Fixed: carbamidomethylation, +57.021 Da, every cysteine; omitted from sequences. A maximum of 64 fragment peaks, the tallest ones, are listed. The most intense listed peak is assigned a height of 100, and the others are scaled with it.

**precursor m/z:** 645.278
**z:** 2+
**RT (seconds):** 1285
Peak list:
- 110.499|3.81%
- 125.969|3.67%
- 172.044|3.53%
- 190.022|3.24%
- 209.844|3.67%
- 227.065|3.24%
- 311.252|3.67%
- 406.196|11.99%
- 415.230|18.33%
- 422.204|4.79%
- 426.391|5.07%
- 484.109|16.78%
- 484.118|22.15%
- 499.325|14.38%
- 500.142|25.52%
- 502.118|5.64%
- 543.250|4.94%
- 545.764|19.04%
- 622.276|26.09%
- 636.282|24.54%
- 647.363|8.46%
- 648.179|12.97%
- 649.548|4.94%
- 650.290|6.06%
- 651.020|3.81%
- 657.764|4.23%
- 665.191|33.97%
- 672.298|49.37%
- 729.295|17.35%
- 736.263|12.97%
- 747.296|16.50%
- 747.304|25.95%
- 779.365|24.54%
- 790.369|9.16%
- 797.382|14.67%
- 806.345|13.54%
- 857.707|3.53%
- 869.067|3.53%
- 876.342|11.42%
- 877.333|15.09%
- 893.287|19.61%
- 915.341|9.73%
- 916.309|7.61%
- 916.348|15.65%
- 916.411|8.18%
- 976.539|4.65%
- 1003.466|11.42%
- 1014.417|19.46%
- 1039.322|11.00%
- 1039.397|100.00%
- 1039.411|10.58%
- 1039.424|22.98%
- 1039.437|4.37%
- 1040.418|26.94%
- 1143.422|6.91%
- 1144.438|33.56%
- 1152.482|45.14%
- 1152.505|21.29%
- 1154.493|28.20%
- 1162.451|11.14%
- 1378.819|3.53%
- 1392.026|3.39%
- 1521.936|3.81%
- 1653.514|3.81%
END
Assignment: HLYEEY(+79.97)VEK (firm)
Modifications: phosphorylation on Y6; Intensity explained: 36%; Bonds covered: 8 of 8; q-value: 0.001; Taxon: Homo sapiens; Neutral mass: 1288.541 Da
Peaks accounted for: 406.196 = internal LYE, 484.109 = internal EEY(+79.97)-H2O, 502.118 = internal EEY(+79.97), 543.250 = b4, 636.282 = prec-H2O++, 672.298 = b5, 729.295 = y5-H2O, 747.296 = y5, 876.342 = y6, 915.341 = b6, 1014.417 = b7, 1039.397 = y7, 1143.422 = b8, 1152.482 = y8

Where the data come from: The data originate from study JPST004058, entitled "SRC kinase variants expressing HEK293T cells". Organism: Homo sapiens. Conditions of this sample: strain: HEK293T; material: cell lysate; extract: TiO2 phosphopeptide enrichment. Proteolytic enzyme: trypsin.